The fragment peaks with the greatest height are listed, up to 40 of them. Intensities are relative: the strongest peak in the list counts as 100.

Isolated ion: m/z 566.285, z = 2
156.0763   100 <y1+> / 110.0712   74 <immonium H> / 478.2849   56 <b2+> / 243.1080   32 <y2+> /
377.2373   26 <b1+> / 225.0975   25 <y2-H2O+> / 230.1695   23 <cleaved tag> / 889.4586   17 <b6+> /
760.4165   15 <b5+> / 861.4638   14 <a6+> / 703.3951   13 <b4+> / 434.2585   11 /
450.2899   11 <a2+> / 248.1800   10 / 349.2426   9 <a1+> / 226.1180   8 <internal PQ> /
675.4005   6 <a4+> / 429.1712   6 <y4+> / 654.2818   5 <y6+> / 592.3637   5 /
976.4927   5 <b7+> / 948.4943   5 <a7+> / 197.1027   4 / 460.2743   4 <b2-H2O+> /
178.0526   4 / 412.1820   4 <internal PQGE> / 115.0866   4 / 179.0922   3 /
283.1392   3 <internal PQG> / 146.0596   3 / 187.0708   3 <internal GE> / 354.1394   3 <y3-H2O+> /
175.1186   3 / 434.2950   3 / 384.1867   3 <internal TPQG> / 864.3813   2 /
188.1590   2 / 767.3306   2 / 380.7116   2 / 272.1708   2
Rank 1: (tmt)-FTPQGESH [0.99]
Chemical formula: C47[13C]4H75N12[15N]O16; Theoretical neutral mass: 1130.5559 Da; Intensity explained: 88%; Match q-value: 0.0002; Precursor neutral mass: 1130.555 Da; Stretches of unproven order: P3-Q4

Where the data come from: The proteins were cleaved with trypsin.